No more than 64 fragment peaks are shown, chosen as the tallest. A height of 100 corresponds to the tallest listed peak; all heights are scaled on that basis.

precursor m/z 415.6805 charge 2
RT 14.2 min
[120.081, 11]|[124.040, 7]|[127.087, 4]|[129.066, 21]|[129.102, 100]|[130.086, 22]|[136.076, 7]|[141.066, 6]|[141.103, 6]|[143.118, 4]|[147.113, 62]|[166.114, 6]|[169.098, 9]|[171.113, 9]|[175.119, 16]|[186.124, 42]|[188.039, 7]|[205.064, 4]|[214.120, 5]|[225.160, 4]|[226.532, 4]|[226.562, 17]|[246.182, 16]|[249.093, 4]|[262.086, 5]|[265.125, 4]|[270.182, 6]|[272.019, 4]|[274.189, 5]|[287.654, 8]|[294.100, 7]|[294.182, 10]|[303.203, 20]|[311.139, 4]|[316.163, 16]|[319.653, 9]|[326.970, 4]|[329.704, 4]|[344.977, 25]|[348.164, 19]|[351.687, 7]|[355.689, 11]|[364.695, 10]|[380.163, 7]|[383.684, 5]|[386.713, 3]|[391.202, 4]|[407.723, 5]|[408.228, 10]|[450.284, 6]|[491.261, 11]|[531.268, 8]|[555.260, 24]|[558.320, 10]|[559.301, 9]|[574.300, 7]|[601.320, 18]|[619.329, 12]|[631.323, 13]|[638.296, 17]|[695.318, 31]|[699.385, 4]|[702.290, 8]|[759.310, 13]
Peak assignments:
mz,ion
147.11,y1 +K
294.18,y2 +F
408.23,y3 +N
555.26,y4 +M(ox)
702.29,y5 +M(ox)
759.31,y6 +G
380.16,y6++
129.07,b2 +AG
129.10,y1-H2O
130.09,y1-NH3
391.20,y3-NH3
491.26,y4-CH4SO
638.30,y5-CH4SO
695.32,y6-CH4SO
348.16,y6-CH4SO++
383.68,precursor-CH4SO++
120.08,immonium F
Candidates, best first: {"AGM(ox)M(ox)NFK": 0.99}
Mods: oxidation on M3 and oxidation on M4 | Chemical formula: C34H55N9O11S2 | Monoisotopic mass: 829.3462 Da | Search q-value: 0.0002 | Protein: Hydroxylamine reductase (hcp, H9UDV4) | Position in protein: 91-97 | Species: Fervidobacterium pennivorans | Stretches of unproven order: none

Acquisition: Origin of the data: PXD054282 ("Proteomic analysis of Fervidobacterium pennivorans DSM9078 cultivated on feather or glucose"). Source organism: Fervidobacterium pennivorans DSM 9078. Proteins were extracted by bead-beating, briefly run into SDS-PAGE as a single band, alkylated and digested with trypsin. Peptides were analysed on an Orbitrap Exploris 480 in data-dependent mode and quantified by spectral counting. Sample details: strain: DSM 9078; genome: CP003260. Digestion was done with trypsin. Acquired on Orbitrap Exploris 480.